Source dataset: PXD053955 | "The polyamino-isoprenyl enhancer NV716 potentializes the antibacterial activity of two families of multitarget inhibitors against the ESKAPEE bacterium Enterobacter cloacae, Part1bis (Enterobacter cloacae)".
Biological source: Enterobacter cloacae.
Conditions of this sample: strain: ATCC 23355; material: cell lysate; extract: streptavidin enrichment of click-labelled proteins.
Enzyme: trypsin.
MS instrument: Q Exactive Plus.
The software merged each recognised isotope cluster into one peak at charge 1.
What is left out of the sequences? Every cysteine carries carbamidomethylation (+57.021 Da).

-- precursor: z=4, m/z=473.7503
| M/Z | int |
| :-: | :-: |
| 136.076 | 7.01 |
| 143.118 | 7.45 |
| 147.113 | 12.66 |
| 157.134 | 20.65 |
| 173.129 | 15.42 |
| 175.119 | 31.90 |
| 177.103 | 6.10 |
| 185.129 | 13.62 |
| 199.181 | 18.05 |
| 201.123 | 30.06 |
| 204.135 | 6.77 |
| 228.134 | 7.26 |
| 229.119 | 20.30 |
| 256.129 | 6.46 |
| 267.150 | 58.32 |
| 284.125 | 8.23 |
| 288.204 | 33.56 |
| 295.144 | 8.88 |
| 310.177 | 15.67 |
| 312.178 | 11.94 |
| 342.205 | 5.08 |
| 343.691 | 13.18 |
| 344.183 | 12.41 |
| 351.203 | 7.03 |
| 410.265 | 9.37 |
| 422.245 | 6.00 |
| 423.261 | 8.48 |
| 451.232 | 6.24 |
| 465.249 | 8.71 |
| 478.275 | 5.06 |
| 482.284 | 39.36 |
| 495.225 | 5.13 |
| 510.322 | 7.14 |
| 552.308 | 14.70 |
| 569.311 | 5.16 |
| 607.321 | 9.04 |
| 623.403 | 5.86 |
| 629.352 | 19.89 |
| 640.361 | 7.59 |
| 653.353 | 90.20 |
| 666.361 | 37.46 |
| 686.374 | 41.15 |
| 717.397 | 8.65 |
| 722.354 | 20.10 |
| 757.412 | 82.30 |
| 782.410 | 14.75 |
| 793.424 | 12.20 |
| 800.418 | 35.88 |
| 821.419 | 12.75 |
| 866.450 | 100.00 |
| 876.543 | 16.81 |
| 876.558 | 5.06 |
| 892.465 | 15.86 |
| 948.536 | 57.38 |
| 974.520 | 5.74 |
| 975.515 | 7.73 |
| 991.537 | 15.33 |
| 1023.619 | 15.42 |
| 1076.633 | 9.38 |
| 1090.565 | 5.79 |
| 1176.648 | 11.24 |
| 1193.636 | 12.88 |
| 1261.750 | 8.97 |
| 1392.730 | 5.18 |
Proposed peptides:
1. GGLLHEDVNTVAGFGLHR [very strong, 99%]
Modifications: none
Monoisotopic mass: 1890.9700 Da
Matched intensity: 26%
Bond coverage: 11 of 17
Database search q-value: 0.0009
Protein: Phosphogluconate dehydratase (edd, A0ABD0BR10)
Protein positions: 363-380
Protein's organism: Enterobacter cloacae
Precursor neutral mass: 1890.972 Da
Stretches of unproven order: G1-L3, L4-H5, N9-V11, G15-L16
Peaks accounted for: y7 (757.41), y6 (686.37), y4 (482.28), y1 (175.12), b7 (722.35), y5 (629.35), y6(2+) (343.69), b8 (821.42), a8 (793.42), y2 (312.18), b6 (607.32), b3 (228.13), LHED internal (495.23), b5 (478.28)